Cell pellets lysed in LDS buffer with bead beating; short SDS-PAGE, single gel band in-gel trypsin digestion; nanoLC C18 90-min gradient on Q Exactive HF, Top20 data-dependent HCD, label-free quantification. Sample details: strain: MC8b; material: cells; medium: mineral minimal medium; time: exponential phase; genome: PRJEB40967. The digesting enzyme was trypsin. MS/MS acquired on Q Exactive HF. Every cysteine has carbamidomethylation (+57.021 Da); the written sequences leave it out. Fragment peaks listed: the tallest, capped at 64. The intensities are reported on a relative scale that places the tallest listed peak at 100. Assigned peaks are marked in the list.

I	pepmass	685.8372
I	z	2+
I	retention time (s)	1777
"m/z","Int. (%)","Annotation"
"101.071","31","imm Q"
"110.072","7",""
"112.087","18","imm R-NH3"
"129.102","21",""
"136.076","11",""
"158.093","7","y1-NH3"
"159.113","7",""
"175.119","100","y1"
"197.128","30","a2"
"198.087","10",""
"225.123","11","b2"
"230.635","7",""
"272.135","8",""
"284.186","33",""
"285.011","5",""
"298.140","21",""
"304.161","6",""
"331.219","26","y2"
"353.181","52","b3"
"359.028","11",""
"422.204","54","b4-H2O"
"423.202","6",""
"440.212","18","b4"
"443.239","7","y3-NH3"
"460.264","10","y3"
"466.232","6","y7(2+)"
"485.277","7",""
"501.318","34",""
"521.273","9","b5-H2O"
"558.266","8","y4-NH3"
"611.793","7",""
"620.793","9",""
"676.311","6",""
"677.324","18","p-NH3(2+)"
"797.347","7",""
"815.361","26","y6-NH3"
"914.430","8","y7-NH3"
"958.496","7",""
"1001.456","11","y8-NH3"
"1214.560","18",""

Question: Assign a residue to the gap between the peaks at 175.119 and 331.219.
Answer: The residue mass of arginine (R) is 156.101, which matches the gap of 156.100.

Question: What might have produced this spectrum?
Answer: [Gln->pyro-Glu]-QIQSVQEDERR
P(correct): 0.99
Not ruled out: none